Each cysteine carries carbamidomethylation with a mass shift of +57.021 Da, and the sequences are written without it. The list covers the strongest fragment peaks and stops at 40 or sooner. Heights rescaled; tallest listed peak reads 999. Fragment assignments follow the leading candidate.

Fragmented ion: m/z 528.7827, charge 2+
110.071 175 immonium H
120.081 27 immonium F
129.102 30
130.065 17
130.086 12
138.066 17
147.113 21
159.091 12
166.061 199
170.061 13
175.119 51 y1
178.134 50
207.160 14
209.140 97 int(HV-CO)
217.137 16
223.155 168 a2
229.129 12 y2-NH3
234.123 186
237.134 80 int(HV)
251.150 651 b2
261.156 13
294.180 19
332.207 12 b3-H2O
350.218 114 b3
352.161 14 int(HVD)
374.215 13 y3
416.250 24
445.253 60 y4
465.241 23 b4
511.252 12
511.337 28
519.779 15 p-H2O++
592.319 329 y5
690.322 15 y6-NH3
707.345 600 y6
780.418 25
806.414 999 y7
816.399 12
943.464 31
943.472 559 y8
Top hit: LHVDFAQAR
Certainty: 99%
Alternatives: nothing close
Modifications: none | Formula: C47H73N15O13 | Mass error: -0.4 ppm | Matched intensity: 84% | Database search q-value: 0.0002 | Order not shown by the fragments: Q7-A8

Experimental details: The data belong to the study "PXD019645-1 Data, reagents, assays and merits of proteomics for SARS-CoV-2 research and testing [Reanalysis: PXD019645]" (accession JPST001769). Protease used: trypsin. Mass spectrometer used: Orbitrap Fusion Lumos.